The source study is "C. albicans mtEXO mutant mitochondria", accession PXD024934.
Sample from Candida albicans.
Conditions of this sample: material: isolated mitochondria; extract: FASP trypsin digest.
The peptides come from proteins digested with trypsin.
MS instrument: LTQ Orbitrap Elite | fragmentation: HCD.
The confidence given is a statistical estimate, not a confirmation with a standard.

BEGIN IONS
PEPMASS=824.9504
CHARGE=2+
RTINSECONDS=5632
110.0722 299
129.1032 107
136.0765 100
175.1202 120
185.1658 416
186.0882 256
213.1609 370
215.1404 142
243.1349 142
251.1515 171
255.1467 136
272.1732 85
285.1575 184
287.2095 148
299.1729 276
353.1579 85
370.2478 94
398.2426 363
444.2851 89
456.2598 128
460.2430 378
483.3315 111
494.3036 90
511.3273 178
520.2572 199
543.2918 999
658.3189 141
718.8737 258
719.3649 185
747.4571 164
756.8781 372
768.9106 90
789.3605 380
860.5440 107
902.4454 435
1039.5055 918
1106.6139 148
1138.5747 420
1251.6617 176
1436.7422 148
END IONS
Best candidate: LVGQLVHLMDSPSPR
Confidence in the match: 99%
Close rivals: -
Chemical formula: C72H121N21O21S; Precursor error: +5.8 ppm; Bond coverage: 11 of 14; Protein: Vacuolar protein 8 (VAC8, Q59MN0); Protein positions: 254-268; Neutral mass: 1647.886 Da
Matched peaks: imm H (110.0722); y1 (175.1202); a2 (185.1658); int GQ (186.0882); b2 (213.1609); int HL (251.1515); y2-NH3 (255.1467); y2 (272.1732); int VGQ (285.1575); int GQL (299.1729); a4 (370.2478); b4 (398.2426); y4 (456.2598); a5 (483.3315); b5-NH3 (494.3036); b5 (511.3273); y9^2 (520.2572); y5 (543.2918); y6 (658.3189); y13^2 (718.8737); b7 (747.4571); y7 (789.3605); b8 (860.5440); y8 (902.4454); y9 (1039.5055); b10 (1106.6139); y10 (1138.5747); y11 (1251.6617); y13 (1436.7422)